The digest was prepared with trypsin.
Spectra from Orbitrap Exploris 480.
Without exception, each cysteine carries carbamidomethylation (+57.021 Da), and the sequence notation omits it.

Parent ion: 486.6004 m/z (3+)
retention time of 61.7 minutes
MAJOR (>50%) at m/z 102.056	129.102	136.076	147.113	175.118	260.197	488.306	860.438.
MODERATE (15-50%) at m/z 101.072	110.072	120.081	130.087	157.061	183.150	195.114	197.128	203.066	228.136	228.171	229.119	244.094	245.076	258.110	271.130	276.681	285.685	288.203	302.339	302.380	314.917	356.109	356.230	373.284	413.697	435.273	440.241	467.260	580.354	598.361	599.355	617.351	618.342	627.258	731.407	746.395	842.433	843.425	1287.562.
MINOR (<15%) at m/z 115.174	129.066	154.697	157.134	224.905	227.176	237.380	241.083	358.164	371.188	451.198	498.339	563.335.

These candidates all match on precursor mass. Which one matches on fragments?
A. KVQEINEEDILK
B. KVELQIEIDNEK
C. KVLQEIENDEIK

Which one? A, KVQEINEEDILK.

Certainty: 99%
Peaks accounted for:
| m/z | ion |
|---|---|
| 101.072 | immonium Q |
| 102.056 | immonium E |
| 129.102 | y1-H2O |
| 130.087 | y1-NH3 |
| 147.113 | y1 |
| 228.171 | b2 |
| 260.197 | y2 |
| 356.230 | b3 |
| 358.164 | internal EDI |
| 373.284 | y3 |
| 467.260 | b4-H2O |
| 488.306 | y4 |
| 598.361 | b5 |
| 617.351 | y5 |
| 746.395 | y6 |
| 842.433 | y7-H2O |
| 860.438 | y7 |